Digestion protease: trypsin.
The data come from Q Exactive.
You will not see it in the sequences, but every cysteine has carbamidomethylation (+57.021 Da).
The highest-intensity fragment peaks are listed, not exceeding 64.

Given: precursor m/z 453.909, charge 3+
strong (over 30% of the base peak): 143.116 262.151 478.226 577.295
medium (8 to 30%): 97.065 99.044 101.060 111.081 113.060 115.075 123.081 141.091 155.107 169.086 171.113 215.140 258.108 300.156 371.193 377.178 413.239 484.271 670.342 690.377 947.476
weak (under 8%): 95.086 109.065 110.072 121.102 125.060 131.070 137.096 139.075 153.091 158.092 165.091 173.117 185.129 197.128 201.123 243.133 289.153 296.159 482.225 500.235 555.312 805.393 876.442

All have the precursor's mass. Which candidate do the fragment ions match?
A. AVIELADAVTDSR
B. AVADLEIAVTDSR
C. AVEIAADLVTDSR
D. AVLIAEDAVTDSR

Selected: C, AVEIAADLVTDSR.

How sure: 99%
Fragment assignments:
mz,ion
262.151,y2
377.178,y3
478.226,y4
577.295,y5
289.153,y5²⁺
690.377,y6
876.442,y8
947.476,y9
171.113,b2
300.156,b3
413.239,b4
484.271,b5
555.312,b6
670.342,b7
158.092,y1-NH3
143.116,a2
185.129,internal IA
201.123,internal VT
215.140,internal EI-CO
243.133,internal EI
258.108,internal AAD
371.193,internal IAAD